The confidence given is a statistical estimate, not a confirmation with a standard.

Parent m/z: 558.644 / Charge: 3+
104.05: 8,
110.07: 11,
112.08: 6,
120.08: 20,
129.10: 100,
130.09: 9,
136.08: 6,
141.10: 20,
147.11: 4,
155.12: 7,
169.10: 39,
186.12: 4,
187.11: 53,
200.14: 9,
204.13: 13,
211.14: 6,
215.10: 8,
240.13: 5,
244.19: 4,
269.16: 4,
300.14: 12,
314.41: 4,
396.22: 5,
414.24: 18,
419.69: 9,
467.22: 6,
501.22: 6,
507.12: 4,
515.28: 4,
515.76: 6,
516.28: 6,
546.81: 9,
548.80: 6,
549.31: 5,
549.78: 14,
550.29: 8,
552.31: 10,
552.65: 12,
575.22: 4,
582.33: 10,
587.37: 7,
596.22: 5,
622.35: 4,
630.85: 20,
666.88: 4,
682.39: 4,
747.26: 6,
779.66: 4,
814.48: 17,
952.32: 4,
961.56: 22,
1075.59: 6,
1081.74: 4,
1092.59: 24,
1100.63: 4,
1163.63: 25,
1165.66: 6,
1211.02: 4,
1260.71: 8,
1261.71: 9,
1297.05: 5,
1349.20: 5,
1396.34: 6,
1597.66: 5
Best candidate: DVKAPAMFNIRNIGK
Probability correct: 99%
Mods: none | Chemical formula: C74H124N22O20S | Bonds covered: 9 of 14 | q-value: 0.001 | Organism: Homo sapiens | Measured neutral mass: 1672.910 Da | Order taken from the database: D1-V2, K3-A4, N9-I10, R11-I13
Fragment ions:
104.05: 8 = immonium M,
110.07: 11 = n/a,
112.08: 6 = n/a,
120.08: 20 = immonium F,
129.10: 100 = y(1)-H2O,
130.09: 9 = y(1)-NH3,
136.08: 6 = n/a,
141.10: 20 = AP-CO internal,
147.11: 4 = y(1),
155.12: 7 = n/a,
169.10: 39 = AP internal,
186.12: 4 = y(2)-H2O,
187.11: 53 = a(2),
200.14: 9 = KA internal,
204.13: 13 = y(2),
211.14: 6 = n/a,
215.10: 8 = b(2),
240.13: 5 = APA internal,
244.19: 4 = n/a,
269.16: 4 = n/a,
300.14: 12 = PAM internal,
314.41: 4 = n/a,
396.22: 5 = b(4)-H2O,
414.24: 18 = b(4),
419.69: 9 = n/a,
467.22: 6 = n/a,
501.22: 6 = n/a,
507.12: 4 = n/a,
515.28: 4 = n/a,
515.76: 6 = n/a,
516.28: 6 = n/a,
546.81: 9 = y(9)++,
548.80: 6 = n/a,
549.31: 5 = n/a,
549.78: 14 = n/a,
550.29: 8 = n/a,
552.31: 10 = n/a,
552.65: 12 = precursor-H2O+++,
575.22: 4 = n/a,
582.33: 10 = b(6),
587.37: 7 = y(5),
596.22: 5 = n/a,
622.35: 4 = n/a,
630.85: 20 = y(11)++,
666.88: 4 = n/a,
682.39: 4 = n/a,
747.26: 6 = n/a,
779.66: 4 = n/a,
814.48: 17 = y(7),
952.32: 4 = n/a,
961.56: 22 = y(8),
1075.59: 6 = y(9)-NH3,
1081.74: 4 = n/a,
1092.59: 24 = y(9),
1100.63: 4 = n/a,
1163.63: 25 = y(10),
1165.66: 6 = n/a,
1211.02: 4 = n/a,
1260.71: 8 = y(11),
1261.71: 9 = y(11) M+1,
1297.05: 5 = n/a,
1349.20: 5 = n/a,
1396.34: 6 = n/a,
1597.66: 5 = n/a

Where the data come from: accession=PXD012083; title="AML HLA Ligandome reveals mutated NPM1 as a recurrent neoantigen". The sample derives from Homo sapiens. Prep note: protease digestion skipped. Fragmented using HCD.